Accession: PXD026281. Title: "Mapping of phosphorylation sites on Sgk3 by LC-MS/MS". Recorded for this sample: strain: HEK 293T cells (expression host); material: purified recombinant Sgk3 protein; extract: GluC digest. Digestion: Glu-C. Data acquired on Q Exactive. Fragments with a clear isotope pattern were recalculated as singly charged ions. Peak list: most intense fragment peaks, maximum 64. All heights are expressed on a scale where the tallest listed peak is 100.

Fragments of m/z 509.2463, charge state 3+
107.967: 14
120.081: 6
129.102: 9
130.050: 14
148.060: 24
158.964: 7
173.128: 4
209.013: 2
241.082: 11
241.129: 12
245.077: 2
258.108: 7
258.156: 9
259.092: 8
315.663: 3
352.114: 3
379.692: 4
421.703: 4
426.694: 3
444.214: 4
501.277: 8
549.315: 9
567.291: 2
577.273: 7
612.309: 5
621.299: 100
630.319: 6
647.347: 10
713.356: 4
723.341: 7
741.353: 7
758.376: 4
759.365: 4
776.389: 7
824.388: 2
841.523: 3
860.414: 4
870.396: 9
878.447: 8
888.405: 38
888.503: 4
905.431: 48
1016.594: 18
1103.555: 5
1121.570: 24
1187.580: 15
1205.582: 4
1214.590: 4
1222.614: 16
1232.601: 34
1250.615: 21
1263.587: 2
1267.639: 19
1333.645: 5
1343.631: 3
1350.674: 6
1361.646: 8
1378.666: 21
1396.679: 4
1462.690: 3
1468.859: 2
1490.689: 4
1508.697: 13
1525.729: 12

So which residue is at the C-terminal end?
Glutamate (E).

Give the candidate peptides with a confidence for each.
TRFTDTRKDEQE
Match confidence: 99%

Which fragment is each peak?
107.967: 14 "?"
120.081: 6 "immonium F"
129.102: 9 "?"
130.050: 14 "y1-H2O"
148.060: 24 "y1"
158.964: 7 "?"
173.128: 4 "?"
209.013: 2 "?"
241.082: 11 "?"
241.129: 12 "b2-NH3"
245.077: 2 "int(DE)"
258.108: 7 "y2-H2O"
258.156: 9 "b2"
259.092: 8 "y2-NH3"
315.663: 3 "?"
352.114: 3 "?"
379.692: 4 "?"
421.703: 4 "?"
426.694: 3 "?"
444.214: 4 "y7-H2O++"
501.277: 8 "int(DTRK)"
549.315: 9 "?"
567.291: 2 "?"
577.273: 7 "?"
612.309: 5 "?"
621.299: 100 "b5"
630.319: 6 "?"
647.347: 10 "?"
713.356: 4 "?"
723.341: 7 "?"
741.353: 7 "?"
758.376: 4 "?"
759.365: 4 "?"
776.389: 7 "?"
824.388: 2 "?"
841.523: 3 "?"
860.414: 4 "?"
870.396: 9 "?"
878.447: 8 "b7"
888.405: 38 "y7-NH3"
888.503: 4 "?"
905.431: 48 "y7"
1016.594: 18 "?"
1103.555: 5 "b9-H2O"
1121.570: 24 "b9"
1187.580: 15 "?"
1205.582: 4 "?"
1214.590: 4 "?"
1222.614: 16 "a10"
1232.601: 34 "b10-H2O"
1250.615: 21 "b10"
1263.587: 2 "?"
1267.639: 19 "?"
1333.645: 5 "?"
1343.631: 3 "?"
1350.674: 6 "a11"
1361.646: 8 "b11-NH3"
1378.666: 21 "b11"
1396.679: 4 "?"
1462.690: 3 "?"
1468.859: 2 "?"
1490.689: 4 "?"
1508.697: 13 "?"
1525.729: 12 "precursor"

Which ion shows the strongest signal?
The peak at m/z 621.299 is the ion b5, which here means the first 5 residues (TRFTD), charge 1+.

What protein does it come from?
Elongation factor 2 (EEF2, P13639), residues 54 to 65.

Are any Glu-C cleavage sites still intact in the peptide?
Cleavage did not occur after E10; the total is 1.

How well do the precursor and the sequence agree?
Computed m/z 509.2462, giving +0.1 ppm error.